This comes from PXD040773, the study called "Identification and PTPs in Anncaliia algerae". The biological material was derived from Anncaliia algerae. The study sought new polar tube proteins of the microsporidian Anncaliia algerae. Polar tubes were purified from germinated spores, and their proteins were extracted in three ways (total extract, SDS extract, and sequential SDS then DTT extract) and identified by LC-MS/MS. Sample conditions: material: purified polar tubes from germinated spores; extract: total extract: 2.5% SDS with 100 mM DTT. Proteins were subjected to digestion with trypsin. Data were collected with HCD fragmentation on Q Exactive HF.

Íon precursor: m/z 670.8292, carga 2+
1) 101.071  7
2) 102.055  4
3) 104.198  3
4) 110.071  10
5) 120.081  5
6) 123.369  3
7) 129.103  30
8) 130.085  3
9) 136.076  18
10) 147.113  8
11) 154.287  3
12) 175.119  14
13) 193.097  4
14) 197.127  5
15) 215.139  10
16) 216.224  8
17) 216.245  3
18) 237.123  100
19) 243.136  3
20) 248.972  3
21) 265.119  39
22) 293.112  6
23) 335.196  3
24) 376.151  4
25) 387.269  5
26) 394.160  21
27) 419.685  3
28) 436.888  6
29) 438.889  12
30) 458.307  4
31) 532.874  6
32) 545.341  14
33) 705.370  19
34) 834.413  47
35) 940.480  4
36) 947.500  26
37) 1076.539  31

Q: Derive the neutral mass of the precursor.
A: It is 1339.644 Da, since (m/z − 1.00728) × 2 gives that value.

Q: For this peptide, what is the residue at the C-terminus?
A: Arginine (R).

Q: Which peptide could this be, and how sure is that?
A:
* TYEIEC[Carbamidomethyl]SALVR (prob. 0.99)

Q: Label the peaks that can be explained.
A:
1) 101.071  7 n/a
2) 102.055  4 immonium E
3) 104.198  3 n/a
4) 110.071  10 n/a
5) 120.081  5 n/a
6) 123.369  3 n/a
7) 129.103  30 n/a
8) 130.085  3 n/a
9) 136.076  18 immonium Y
10) 147.113  8 n/a
11) 154.287  3 n/a
12) 175.119  14 y1
13) 193.097  4 n/a
14) 197.127  5 n/a
15) 215.139  10 internal EI-CO
16) 216.224  8 n/a
17) 216.245  3 n/a
18) 237.123  100 a2
19) 243.136  3 internal EI
20) 248.972  3 n/a
21) 265.119  39 b2
22) 293.112  6 internal YE
23) 335.196  3 n/a
24) 376.151  4 b3-H2O
25) 387.269  5 y3
26) 394.160  21 b3
27) 419.685  3 n/a
28) 436.888  6 n/a
29) 438.889  12 n/a
30) 458.307  4 y4
31) 532.874  6 n/a
32) 545.341  14 y5
33) 705.370  19 y6
34) 834.413  47 y7
35) 940.480  4 n/a
36) 947.500  26 y8
37) 1076.539  31 y9

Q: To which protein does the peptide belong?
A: Large ribosomal subunit protein eL22 (H312_03380, A0A059EW18), residues 11 to 21.

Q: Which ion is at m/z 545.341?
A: m/z 545.341 is labelled y5, which refers to the last 5 residues (SALVR), charge 1+.

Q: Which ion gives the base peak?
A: At m/z 237.123: a2, corresponding to the first 2 residues (TY), charge 1+, minus CO.

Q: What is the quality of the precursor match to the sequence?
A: A theoretical m/z of 670.8294 puts the error at -0.3 ppm.